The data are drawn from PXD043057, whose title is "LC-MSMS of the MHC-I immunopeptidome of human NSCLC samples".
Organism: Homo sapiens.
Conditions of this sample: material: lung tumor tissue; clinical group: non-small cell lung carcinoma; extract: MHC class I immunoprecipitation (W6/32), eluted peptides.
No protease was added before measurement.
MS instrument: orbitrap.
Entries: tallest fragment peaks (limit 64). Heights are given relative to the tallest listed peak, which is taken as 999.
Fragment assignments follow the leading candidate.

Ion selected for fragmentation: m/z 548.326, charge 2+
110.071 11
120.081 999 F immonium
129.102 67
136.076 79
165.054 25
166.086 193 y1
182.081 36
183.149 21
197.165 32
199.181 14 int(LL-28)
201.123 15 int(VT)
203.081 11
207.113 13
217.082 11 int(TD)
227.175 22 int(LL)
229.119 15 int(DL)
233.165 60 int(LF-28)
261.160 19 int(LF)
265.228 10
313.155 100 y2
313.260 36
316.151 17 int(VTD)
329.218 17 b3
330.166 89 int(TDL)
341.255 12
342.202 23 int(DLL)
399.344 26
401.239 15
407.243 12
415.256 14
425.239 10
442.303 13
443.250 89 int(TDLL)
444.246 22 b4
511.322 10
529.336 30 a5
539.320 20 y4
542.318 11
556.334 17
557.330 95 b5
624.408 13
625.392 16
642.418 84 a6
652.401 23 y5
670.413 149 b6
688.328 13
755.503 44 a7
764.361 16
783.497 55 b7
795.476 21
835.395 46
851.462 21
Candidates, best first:
- KVTDLLLFF (0.99)
Modifications: none
Cleavages seen: 6 of 8
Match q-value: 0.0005
Protein: Choline transporter-like protein 4 (SLC44A4, Q53GD3)
Position in protein: 593-601